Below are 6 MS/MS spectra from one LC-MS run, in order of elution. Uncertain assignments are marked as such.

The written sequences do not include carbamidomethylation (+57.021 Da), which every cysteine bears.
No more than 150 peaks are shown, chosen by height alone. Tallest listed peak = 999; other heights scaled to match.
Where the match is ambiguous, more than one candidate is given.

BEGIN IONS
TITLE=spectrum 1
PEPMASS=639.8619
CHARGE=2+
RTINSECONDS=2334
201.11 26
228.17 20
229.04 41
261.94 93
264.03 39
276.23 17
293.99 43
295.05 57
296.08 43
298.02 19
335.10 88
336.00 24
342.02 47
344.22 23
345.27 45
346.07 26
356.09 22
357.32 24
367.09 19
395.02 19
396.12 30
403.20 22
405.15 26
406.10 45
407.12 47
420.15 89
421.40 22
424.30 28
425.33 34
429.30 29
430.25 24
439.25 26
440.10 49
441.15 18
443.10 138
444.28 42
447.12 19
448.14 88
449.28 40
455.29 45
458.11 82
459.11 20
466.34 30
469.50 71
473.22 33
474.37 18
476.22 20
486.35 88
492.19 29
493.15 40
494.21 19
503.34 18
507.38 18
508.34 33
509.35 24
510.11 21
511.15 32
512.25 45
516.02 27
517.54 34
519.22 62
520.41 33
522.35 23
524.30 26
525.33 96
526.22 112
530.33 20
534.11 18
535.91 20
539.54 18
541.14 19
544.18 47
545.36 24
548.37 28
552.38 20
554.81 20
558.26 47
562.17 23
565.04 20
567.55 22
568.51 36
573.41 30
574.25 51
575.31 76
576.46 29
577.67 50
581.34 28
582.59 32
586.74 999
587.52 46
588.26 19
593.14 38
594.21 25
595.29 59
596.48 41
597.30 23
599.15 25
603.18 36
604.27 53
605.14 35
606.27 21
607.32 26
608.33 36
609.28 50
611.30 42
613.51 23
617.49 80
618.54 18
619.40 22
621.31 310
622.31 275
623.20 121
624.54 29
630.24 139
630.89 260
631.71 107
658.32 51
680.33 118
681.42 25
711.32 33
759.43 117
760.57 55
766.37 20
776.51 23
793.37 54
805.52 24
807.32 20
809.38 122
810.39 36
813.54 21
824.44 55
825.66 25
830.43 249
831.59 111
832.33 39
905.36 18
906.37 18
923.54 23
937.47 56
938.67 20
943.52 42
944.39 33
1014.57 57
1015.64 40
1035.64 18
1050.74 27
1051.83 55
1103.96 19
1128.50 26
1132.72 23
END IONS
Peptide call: DIIKEGHPTLR
Conf.: 90%
Mass error: +0.0 ppm; Share of listed intensity explained: 12%; Cleavages seen: 5 of 10; Taxon: Thermaerobacillus caldiproteolyticus; Neutral mass: 1277.709 Da
Assignments: p-H2O++ 630.89; y7 809.38; y6 680.33; y9++ 526.22; y4 486.35; y8 937.47; b7 793.37; b2 229.04; y7 iso1 810.39; b5-H2O 581.34; a2 201.11; y6 iso1 681.42

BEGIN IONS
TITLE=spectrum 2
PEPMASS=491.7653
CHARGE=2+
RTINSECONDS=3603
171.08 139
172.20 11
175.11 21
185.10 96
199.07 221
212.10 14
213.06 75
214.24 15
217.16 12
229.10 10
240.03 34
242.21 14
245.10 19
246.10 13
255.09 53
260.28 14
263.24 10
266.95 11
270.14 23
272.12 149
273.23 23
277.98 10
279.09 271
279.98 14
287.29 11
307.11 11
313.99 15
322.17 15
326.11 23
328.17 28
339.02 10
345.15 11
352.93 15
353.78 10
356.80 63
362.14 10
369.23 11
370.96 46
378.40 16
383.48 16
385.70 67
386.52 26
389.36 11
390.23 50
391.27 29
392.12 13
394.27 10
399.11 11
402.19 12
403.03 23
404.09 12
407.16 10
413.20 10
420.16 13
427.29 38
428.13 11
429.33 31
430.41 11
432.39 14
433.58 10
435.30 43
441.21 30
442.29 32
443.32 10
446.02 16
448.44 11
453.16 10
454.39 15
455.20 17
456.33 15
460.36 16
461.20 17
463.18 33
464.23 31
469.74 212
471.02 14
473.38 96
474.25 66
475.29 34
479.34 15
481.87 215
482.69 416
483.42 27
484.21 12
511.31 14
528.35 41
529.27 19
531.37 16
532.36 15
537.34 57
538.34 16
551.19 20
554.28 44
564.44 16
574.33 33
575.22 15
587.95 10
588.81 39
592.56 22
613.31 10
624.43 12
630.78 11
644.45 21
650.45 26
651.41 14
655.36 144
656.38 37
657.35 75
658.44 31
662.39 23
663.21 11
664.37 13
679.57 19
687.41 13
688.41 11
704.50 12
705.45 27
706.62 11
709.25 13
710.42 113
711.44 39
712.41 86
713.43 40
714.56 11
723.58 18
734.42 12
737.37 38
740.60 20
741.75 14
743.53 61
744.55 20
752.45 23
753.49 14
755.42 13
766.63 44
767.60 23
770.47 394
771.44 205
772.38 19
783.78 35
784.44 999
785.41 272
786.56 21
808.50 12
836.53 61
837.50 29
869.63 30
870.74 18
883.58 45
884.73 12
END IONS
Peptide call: VVETPFYK
Conf.: 65%
Other contenders: anything else 35%
Neutral mass: 981.516 Da
Assignments: y6 784.44; p-H2O++ 482.69; y6 iso1 785.41; b2 199.07; y5 655.36; a2 171.08; b7 836.53; y4-NH3 537.34; y7 883.58; y4 554.28; y5 iso1 656.38; b4 429.33; b7 iso1 837.50; y4-NH3 iso1 538.34; y7 iso1 884.73; b4 iso1 430.41

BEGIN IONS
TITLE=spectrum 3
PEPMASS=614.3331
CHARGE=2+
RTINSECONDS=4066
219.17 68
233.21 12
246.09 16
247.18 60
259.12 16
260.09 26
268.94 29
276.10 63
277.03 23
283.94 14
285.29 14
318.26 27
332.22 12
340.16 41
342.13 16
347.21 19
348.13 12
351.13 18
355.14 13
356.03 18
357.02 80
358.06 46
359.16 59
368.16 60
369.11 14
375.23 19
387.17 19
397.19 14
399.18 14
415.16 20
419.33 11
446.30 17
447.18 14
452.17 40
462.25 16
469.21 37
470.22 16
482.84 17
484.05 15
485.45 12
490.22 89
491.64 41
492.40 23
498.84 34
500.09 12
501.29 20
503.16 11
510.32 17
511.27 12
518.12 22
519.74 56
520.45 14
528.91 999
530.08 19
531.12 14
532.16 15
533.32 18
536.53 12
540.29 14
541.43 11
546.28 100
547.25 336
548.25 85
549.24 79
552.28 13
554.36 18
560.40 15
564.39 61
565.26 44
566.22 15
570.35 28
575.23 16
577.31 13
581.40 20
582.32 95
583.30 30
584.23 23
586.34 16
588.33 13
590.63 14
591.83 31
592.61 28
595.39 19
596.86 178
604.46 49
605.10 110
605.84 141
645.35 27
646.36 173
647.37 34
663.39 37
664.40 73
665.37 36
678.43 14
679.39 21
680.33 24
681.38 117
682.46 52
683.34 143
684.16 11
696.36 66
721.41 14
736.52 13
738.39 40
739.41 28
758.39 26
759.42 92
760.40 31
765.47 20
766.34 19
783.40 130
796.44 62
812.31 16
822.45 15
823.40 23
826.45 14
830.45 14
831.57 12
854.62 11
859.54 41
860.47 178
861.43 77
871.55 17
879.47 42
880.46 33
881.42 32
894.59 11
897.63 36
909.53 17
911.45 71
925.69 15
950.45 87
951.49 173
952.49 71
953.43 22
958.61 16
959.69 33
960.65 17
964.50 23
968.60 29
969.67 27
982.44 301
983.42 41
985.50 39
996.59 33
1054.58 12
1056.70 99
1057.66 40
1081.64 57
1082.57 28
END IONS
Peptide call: not identified
Neutral mass: 1226.652 Da

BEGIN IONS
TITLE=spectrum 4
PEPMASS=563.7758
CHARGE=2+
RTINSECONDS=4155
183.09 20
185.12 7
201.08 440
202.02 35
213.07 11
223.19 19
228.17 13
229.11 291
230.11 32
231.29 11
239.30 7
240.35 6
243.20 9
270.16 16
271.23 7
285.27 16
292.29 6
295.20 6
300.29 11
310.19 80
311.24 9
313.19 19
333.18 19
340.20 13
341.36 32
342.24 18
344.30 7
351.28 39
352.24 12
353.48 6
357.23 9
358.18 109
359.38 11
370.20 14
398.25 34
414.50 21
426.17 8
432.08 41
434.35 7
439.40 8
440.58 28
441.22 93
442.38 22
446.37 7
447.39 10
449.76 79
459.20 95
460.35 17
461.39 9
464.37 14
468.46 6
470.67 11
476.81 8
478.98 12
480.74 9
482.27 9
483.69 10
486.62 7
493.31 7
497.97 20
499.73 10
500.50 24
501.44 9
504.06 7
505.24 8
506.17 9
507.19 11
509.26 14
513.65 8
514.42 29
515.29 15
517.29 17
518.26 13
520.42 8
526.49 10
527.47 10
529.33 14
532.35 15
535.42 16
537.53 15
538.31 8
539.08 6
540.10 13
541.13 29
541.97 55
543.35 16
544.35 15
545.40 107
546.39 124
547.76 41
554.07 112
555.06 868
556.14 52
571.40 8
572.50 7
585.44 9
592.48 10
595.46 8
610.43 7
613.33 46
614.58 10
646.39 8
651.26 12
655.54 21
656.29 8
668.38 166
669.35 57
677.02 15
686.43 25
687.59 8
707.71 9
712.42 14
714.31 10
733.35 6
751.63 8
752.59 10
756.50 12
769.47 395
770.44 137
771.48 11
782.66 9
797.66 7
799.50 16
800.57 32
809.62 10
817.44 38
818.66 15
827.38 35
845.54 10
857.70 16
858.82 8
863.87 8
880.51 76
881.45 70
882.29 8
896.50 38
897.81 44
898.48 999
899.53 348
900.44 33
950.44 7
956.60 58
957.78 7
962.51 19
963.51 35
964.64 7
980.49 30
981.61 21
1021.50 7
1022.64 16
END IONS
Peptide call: DIETLNMYK
Conf.: 98%
Mass error: -0.5 ppm; Share of listed intensity explained: 65%; Cleavages seen: 6 of 8; Taxon: Thermaerobacillus caldiproteolyticus; Neutral mass: 1125.537 Da
Assignments: y7 898.48; p-H2O++ 555.06; a2 201.08; y6 769.47; y7 iso1 899.53; b2 229.11; y5 668.38; y6 iso1 770.44; b3 358.18; b4 459.20; y3 441.22; y2 310.19; y7++ 449.76; y7-H2O 880.51; b7 817.44; b8-NH3 963.51; b8 980.49; b6 686.43; y3 iso1 442.38; b8 iso1 981.61; b4 iso1 460.35; b3 iso1 359.38; b6 iso1 687.59; b8-NH3 iso1 964.64

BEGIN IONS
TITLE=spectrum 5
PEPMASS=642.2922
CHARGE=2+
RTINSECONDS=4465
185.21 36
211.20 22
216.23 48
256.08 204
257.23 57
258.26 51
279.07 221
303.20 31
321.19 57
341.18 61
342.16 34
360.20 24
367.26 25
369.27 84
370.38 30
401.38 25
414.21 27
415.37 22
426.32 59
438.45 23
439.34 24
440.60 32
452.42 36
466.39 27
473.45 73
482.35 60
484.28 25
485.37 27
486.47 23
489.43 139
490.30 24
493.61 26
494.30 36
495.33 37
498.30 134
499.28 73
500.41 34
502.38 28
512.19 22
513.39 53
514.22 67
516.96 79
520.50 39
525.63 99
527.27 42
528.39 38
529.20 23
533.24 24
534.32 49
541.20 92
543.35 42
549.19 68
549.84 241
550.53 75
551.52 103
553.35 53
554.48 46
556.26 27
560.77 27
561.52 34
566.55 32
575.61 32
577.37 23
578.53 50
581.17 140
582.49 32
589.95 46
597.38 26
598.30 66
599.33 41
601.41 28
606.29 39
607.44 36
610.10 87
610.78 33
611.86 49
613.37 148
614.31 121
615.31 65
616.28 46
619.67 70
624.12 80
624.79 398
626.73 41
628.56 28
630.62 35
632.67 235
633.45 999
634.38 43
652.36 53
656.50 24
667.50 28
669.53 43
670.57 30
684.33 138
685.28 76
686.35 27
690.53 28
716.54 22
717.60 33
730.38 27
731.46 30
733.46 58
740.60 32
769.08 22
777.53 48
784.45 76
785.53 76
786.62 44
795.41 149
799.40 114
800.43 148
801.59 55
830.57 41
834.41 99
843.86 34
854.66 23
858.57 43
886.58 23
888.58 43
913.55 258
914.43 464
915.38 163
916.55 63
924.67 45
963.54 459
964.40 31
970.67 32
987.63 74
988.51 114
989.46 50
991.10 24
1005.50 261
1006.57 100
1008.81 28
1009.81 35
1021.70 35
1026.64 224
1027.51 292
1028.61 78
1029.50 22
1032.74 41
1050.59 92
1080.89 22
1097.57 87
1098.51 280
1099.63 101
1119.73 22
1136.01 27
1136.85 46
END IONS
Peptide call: not identified
Neutral mass: 1282.570 Da

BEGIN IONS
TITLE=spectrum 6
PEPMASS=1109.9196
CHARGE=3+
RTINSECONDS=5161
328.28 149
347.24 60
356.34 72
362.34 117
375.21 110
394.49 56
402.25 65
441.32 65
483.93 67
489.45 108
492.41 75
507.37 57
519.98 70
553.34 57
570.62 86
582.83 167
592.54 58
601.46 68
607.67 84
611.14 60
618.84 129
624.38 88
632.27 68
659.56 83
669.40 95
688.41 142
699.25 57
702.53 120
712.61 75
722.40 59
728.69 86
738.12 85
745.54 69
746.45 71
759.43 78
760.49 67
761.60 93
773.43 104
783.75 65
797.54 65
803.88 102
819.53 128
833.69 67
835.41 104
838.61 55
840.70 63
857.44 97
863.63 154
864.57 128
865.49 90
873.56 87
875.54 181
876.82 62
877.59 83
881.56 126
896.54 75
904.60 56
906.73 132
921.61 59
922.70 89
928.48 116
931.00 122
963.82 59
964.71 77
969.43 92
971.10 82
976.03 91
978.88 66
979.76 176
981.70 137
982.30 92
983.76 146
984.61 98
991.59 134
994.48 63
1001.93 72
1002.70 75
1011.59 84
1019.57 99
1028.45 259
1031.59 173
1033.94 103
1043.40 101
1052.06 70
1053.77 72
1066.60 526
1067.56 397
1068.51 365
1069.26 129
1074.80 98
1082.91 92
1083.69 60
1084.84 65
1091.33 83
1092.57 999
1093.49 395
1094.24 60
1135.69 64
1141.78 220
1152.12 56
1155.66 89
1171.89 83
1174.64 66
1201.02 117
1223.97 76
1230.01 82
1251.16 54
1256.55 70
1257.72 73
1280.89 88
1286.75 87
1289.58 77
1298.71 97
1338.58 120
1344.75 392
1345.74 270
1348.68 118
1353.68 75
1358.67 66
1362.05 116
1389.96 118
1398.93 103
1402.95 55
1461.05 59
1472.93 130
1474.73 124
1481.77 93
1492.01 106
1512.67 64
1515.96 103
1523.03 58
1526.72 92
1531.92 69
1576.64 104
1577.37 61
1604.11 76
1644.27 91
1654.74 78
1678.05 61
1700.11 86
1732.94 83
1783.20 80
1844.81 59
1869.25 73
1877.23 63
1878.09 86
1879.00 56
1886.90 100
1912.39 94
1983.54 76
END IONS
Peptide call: unidentified
Neutral mass: 3326.737 Da

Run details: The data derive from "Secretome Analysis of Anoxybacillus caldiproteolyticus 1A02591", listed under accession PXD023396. The material is from Thermaerobacillus caldiproteolyticus. Conditions of this sample: strain: 1A02591; material: culture supernatant (secretome); medium: casein medium (0.3% casein, 0.2% yeast extract, artificial seawater, pH 7.5); time: 12 h growth at 55°C; extract: TCA/acetone precipitated proteins, trypsin digest; genome: JAEILW000000000. Protein cleavage by trypsin. For these measurements the instrument was LTQ Orbitrap Elite and fragmentation was done by CID. MS2 resolution: low (0.5 m/z tolerance).